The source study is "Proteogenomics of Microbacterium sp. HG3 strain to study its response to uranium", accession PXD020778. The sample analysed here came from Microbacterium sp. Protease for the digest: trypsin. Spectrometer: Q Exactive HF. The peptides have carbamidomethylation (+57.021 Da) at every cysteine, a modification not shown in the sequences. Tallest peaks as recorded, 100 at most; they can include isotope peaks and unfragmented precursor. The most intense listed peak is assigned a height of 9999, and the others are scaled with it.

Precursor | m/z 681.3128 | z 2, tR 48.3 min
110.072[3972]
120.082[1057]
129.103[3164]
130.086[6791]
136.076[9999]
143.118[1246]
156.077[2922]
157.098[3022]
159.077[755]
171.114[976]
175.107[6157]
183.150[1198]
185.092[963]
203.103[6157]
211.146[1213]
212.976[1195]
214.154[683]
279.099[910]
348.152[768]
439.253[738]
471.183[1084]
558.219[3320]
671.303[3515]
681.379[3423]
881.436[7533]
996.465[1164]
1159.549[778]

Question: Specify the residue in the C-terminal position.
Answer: H, histidine.

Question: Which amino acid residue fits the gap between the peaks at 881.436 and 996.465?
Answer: Observed difference: 115.029. Matching residue: aspartate (D). Residue mass: 115.027.

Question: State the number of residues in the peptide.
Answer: Residues: 12.

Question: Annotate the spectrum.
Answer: y1 +H = 156.08; y4 +GEE = 471.18; y5 +S = 558.22; y6 +L = 671.30; y8 +PI = 881.44; y9 +D = 996.47; b2 +TT = 203.10; b2-H2O = 185.09; b3-H2O = 348.15; a2 = 175.11; int. PI-CO = 183.15; int. PI = 211.15; int. YD = 279.10; int. DPIL = 439.25; imm(H) = 110.07; imm(Y) = 136.08

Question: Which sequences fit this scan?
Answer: TTYDPILSGEEH [0.99]

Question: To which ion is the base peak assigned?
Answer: At m/z 136.076: imm(Y), corresponding to the immonium ion of tyrosine.

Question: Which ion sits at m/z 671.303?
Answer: At m/z 671.303 the ion is y6, which denotes the last 6 residues (LSGEEH), charge 1+.